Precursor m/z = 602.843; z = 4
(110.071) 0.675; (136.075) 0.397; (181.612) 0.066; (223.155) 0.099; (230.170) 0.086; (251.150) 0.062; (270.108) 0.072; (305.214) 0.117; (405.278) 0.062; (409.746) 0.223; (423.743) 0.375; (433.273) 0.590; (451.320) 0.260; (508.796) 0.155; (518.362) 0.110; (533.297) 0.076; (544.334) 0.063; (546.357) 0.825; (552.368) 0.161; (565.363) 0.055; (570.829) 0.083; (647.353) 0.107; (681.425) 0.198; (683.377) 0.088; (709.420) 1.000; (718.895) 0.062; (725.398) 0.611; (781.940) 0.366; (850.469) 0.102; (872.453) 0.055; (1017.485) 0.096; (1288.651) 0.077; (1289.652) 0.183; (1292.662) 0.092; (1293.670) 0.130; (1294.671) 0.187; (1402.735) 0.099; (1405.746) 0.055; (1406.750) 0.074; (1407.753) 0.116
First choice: [TMTpro]-QLYHLGVVEAYSGLTK[TMTpro] and a sodium ion in place of a proton (+21.982 Da), position not fixed by the fragments
Confidence: 0.90
Source protein: ATP-dependent RNA helicase A (DHX9, Q08211) | Residues: 249-264 | Organism: Homo sapiens | Neutral mass: 2407.343 Da
Labelled peaks: imm(H) 110.071; imm(Y) 136.075; internal-HL-CO 223.155; internal-HL 251.150; intact tag 305.214; a1 405.278; b4²⁺ 423.743; b1 433.273; y1 451.320; b6²⁺ 508.796; a2 518.362; b2 546.357; y2 552.368; y9²⁺ 647.353; a3 681.425; b9²⁺ 683.377; b3 709.420; b10²⁺ 718.895; y11²⁺ 725.398; y12²⁺ 781.940; y13²⁺ 850.469; b13²⁺ 872.453

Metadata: The material is from Homo sapiens. Urea lysis, reduction and alkylation, chloroform-methanol precipitation, LysC/trypsin digestion, TMT labelling, basic pH reversed-phase fractionation (96 concatenated to 24, 12 analysed), LC-MS/MS on Orbitrap Eclipse. The sample: material: Merkel cell carcinoma cells. For digestion, trypsin was used. The peptide ions were fragmented by HCD; the mass spectrometer was Orbitrap Eclipse.